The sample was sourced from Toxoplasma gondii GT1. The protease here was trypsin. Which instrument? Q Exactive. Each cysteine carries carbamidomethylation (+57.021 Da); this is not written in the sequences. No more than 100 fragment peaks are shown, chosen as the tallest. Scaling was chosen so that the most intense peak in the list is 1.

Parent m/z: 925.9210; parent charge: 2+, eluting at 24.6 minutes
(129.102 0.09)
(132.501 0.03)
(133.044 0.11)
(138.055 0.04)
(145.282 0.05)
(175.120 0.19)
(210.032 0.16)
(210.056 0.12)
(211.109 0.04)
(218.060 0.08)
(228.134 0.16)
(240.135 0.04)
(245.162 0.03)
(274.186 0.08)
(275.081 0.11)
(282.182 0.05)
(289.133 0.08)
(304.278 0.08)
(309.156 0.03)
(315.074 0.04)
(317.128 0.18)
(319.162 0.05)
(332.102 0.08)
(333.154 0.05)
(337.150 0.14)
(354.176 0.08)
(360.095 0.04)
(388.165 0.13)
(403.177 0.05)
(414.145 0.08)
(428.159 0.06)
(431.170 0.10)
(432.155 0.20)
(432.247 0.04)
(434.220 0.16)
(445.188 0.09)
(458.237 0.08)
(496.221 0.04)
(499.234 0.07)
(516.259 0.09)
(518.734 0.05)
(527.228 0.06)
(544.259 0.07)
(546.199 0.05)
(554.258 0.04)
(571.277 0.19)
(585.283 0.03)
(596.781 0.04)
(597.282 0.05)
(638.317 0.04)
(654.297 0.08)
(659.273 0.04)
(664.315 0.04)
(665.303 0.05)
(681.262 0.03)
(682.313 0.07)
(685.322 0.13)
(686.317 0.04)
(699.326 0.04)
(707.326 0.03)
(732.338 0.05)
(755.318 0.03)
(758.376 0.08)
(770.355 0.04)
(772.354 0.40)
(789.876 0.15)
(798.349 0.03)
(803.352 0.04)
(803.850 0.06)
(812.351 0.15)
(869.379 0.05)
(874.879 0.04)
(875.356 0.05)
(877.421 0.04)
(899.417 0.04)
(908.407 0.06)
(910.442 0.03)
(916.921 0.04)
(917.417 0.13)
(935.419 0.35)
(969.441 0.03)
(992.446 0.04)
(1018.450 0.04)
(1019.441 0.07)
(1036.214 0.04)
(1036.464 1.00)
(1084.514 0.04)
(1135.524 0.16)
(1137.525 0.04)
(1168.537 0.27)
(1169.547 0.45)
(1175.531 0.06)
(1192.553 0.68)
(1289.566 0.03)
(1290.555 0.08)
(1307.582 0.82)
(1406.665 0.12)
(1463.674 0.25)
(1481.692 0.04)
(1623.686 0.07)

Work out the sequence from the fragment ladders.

The neutral mass of the precursor (m/z 925.9210, 2+) is 1849.827 Da.

y series from the C-terminal end, starting value H2O + H+ (19.018):
y1 175.120: +156.102 = R
y2 274.186: +99.066 = V
y3 434.220: +160.034 = C(+57.02)
y4 571.277: +137.057 = H
y5 685.322: +114.045 = N
y6 772.354: +87.032 = S
y7 935.419: +163.065 = Y
y8 1036.464: +101.045 = T
y9 1135.524: +99.060 = V
y10 1192.553: +57.029 = G
y11 1307.582: +115.029 = D
y12 1406.665: +99.083 = V
y13 1463.674: +57.009 = G
y14 1623.686: +160.012 = C(+57.02)
Between the last y ion and the whole peptide (MH+): 227.15 = possibly A + R, or K + V (order not shown)

The b ladder begins at 1.007 (a proton) and is read from the N-terminus:
b2 228.134: +227.127 = possibly A + R, or L/I + N, or Q + V (order not shown)
b3 388.165: +160.031 = C(+57.02)
b4 445.188: +57.023 = G
b5 544.259: +99.071 = V
b6 659.273: +115.014 = D

From these steps alone: <gap 227.127>CGVDGVTYSNHCVR.

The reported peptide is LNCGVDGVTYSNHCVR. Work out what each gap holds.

227.127 Da is LN, whose residues add up to 227.127.
The whole peptide comes to 1849.820 Da, against 1849.827 measured.

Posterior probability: 99%
Matched peaks: 175.120 is y1; 274.186 is y2; 434.220 is y3; 571.277 is y4; 685.322 is y5; 772.354 is y6; 935.419 is y7; 1036.464 is y8; 518.734 is y8++; 1135.524 is y9; 1192.553 is y10; 596.781 is y10++; 1307.582 is y11; 654.297 is y11++; 1406.665 is y12; 1463.674 is y13; 732.338 is y13++; 1623.686 is y14; 812.351 is y14++; 869.379 is y15++; 228.134 is b2; 388.165 is b3; 445.188 is b4; 544.259 is b5; 659.273 is b6; 554.258 is y4-NH3; 755.318 is y6-NH3; 1018.450 is y8-H2O; 1019.441 is y8-NH3; 1175.531 is y10-NH3; 1289.566 is y11-H2O; 1290.555 is y11-NH3; 803.352 is y14-H2O++; 803.850 is y14-NH3++; 211.109 is b2-NH3; 428.159 is b4-NH3; 527.228 is b5-NH3; 798.349 is b8-NH3; 516.259 is a5; 916.921 is precursor-H2O++; 917.417 is precursor-NH3++; 218.060 is CG internal; 275.081 is NC internal; 317.128 is CGV internal; 332.102 is NCG internal; 431.170 is NCGV internal; 432.155 is CGVD internal; 133.044 is Imm-C(cam); 597.282 is y10++ isotope